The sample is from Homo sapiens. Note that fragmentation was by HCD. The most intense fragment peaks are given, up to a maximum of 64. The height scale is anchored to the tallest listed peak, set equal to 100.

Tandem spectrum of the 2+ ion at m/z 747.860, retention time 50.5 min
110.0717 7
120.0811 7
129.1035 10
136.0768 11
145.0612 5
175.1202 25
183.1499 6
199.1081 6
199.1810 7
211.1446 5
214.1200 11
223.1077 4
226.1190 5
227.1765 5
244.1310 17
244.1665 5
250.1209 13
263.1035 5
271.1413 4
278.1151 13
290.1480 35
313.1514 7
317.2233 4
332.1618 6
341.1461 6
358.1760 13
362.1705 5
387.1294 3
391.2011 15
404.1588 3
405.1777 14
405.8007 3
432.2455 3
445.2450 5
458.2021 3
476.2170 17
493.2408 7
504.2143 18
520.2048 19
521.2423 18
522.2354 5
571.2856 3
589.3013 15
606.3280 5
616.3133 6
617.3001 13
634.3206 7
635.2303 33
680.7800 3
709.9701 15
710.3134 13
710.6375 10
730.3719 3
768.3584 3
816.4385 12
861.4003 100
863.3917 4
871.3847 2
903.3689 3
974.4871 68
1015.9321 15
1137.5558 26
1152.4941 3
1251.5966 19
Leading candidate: SGVNYLILDDDDR
Confidence in the match: firm, 99%
Modifications: none
Molecular formula: C63H99N17O25
Bond coverage: 10 of 12
Protein match: Breast cancer anti-estrogen resistance protein 3 (BCAR3, O75815)
Taxon: Homo sapiens
Measured neutral mass: 1493.705 Da
Residues whose order the peaks leave open: S1-G2
Assignments:
ion	m/z
Y immonium	136.0768
b2	145.0612
y1	175.1202
internal-LI-28	199.1810
internal-VN	214.1200
b3-18	226.1190
internal-LI	227.1765
b3	244.1310
internal-NY-28	250.1209
internal-GVN	271.1413
internal-NY	278.1151
y2	290.1480
b4-17	341.1461
b4	358.1760
internal-NYL	391.2011
y3	405.1777
a5	493.2408
b5-17	504.2143
y4	520.2048
b5	521.2423
a6	606.3280
b6-18	616.3133
b6-17	617.3001
b6	634.3206
y5	635.2303
y7	861.4003
y8	974.4871
y9	1137.5558
y10	1251.5966